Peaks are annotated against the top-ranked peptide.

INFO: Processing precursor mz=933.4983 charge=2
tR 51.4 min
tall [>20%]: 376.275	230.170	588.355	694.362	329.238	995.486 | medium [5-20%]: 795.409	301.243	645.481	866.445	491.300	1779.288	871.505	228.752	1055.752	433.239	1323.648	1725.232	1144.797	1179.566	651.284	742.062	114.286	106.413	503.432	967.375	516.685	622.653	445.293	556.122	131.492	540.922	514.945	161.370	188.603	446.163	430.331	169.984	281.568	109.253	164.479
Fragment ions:
m/z 376.275: y1
m/z 230.170: tag ion
m/z 588.355: y3
m/z 694.362: b4
m/z 329.238: b1
m/z 995.486: b7
m/z 795.409: b5
m/z 301.243: a1
m/z 866.445: b6
m/z 491.300: y2
m/z 871.505: y6
m/z 1179.566: b9
Top candidate: (+229.16)-VSYDTAEPSVPN(+0.98)K(+229.16)
Posterior probability: 0.99
Modified residues: a TMT 6/10/11-plex tag on the N-terminus, deamidation on N12 and a TMT 6/10/11-plex tag on K13 | Formula: C77[13C]8H134N16[15N]2O28 | Mass error: -0.2 ppm | Share of listed intensity explained: 64% | Species: Oryctolagus cuniculus | Measured neutral mass: 1864.982 Da

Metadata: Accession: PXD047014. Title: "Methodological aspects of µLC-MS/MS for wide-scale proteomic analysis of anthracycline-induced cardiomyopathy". Species of origin: Oryctolagus cuniculus. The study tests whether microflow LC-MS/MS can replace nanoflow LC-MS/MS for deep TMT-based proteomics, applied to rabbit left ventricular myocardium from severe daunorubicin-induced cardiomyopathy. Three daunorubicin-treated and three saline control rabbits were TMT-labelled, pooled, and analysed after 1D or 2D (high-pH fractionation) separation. Conditions of this sample: strain: New Zealand White; material: left ventricular myocardium; tmt channels: daunorubicin-treated and saline control, 3 animals each. The digest was prepared with trypsin. For these measurements the instrument was Q Exactive and fragmentation was done by HCD.